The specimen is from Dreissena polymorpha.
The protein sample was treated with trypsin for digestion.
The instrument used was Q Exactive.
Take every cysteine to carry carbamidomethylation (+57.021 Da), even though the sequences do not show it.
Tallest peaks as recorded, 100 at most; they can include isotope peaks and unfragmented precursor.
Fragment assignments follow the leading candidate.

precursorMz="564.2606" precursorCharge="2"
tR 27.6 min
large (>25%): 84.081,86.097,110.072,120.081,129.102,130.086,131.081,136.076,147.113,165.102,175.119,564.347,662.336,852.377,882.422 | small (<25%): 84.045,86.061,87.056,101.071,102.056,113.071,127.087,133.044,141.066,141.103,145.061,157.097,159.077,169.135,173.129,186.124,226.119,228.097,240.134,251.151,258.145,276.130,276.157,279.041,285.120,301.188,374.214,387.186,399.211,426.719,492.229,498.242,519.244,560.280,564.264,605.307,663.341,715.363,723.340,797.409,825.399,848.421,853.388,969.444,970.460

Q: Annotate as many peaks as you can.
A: Imm-E-H2O 84.045 | Imm-K-NH3 84.081 | Imm-L/I 86.097 | Imm-E 102.056 | y(1)-H2O 129.102 | y(1)-NH3 130.086 | a(2) 131.081 | Imm-Y 136.076 | b(2)-H2O 141.066 | int SG 145.061 | y(1) 147.113 | b(2) 159.077 | b(3)-H2O 228.097 | y(2)-H2O 258.145 | y(2) 276.157 | b(4)-H2O 285.120 | y(3)-H2O 387.186 | y(4) 492.229 | precursor²⁺ 564.264 | y(5) 605.307 | y(6) 662.336 | y(6)+i 663.341 | b(8) 723.340 | y(7) 825.399 | b(9) 852.377 | b(9)+i 853.388 | y(8) 882.422 | y(9) 969.444

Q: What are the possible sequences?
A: GTSGYGLSEEK, probability 90%

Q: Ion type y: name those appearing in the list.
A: y1, y2, y4, y5, y6, y7, y8 and y9.